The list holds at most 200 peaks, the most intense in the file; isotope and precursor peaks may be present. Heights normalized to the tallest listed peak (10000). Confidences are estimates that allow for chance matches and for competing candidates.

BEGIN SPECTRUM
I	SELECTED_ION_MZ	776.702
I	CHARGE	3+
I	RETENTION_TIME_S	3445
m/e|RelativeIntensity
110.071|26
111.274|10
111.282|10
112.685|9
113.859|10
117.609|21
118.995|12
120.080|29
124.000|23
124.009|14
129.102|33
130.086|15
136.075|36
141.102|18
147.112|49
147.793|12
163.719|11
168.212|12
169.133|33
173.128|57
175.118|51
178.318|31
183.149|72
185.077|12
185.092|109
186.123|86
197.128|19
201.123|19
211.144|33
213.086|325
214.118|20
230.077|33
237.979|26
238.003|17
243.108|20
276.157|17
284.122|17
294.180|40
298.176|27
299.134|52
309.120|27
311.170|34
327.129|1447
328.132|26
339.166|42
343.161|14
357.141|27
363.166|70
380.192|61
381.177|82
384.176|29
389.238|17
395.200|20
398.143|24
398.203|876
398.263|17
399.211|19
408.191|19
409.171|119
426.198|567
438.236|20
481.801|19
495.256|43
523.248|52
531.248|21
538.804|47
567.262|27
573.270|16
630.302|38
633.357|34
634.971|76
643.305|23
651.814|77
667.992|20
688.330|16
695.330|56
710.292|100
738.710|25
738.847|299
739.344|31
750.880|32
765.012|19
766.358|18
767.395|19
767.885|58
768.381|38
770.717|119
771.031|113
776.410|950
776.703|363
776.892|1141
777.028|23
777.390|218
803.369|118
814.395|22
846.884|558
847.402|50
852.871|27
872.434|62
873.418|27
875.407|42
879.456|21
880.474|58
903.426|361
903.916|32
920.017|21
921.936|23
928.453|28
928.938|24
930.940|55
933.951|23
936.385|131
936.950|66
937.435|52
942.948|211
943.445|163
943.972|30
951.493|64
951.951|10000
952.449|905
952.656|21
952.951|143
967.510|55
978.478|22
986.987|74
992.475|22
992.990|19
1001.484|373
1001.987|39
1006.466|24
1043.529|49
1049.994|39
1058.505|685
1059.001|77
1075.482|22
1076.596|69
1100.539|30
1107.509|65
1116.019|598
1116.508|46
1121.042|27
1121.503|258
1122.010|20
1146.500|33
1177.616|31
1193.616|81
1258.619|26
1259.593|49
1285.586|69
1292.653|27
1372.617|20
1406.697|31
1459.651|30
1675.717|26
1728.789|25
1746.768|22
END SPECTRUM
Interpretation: PDNVPISESSPLRPESC(nem)YGR
Estimated confidence: fairly high, 90%
Modifications: N-ethylmaleimide on C17 | Formula: C99H154N28O35S | Monoisotopic mass: 2327.0852 Da | Cleavages seen: 14 of 19 | Protein: UDP-glucose 4-epimerase (FGENESH: predicted gene_1.533, A0A0K3C7N3) | Protein positions: 155-174 | Taxon: Rhodotorula toruloides | Neutral mass: 2327.084 Da | Specificity: one end was not made by the enzyme | Order not fixed by the main ion series: P11-R13, P14-E15, S16-C17, Y18-G19
Fragment annotation: immonium Y at 136.075 | internal-VP-28 at 169.133 | internal-IS-28 at 173.128 | y1 at 175.118 | internal-PI-28 at 183.149 | a2 at 185.092 | internal-NV-28 at 186.123 | internal-VP at 197.128 | internal-IS at 201.123 | internal-PI at 211.144 | b2 at 213.086 | internal-NV at 214.118 | internal-DN at 230.077 | internal-PIS at 298.176 | a3 at 299.134 | b3-18 at 309.120 | internal-NVP at 311.170 | b3 at 327.129 | b3 isotope at 328.132 | y3 at 395.200 | a4 at 398.203 | b4-18 at 408.191 | b4-17 at 409.171 | b4 at 426.198 | a5 at 495.256 | b5 at 523.248 | y10-17^2 at 643.305 | y10^2 at 651.814 | y17^3 at 667.992 | y11^2 at 695.330 | y5 at 710.292 | y12^2 at 738.847 | y12^2 isotope at 739.344 | prec-17^3 at 771.031 | prec^3 at 776.703 | y13^2 at 803.369 | y14^2 at 846.884 | y15^2 at 903.426 | y7 at 936.385 | y16-18^2 at 942.948 | y16-18^2 isotope at 943.445 | y16^2 at 951.951 | y16^2 isotope at 952.449 | y16^2 2nd isotope at 952.951 | y17-18^2 at 992.475 | y17^2 at 1001.484 | y17^2 isotope at 1001.987 | y18-17^2 at 1049.994 | y18^2 at 1058.505 | y18^2 isotope at 1059.001 | y19-17^2 at 1107.509 | y19^2 at 1116.019 | y10-17 at 1285.586 | y11-17 at 1372.617 | y12-17 at 1459.651

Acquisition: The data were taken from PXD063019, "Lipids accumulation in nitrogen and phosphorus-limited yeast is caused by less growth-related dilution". The study's record names Yarrowia lipolytica and Rhodotorula toruloides. Protease: trypsin. Ions fragmented via HCD.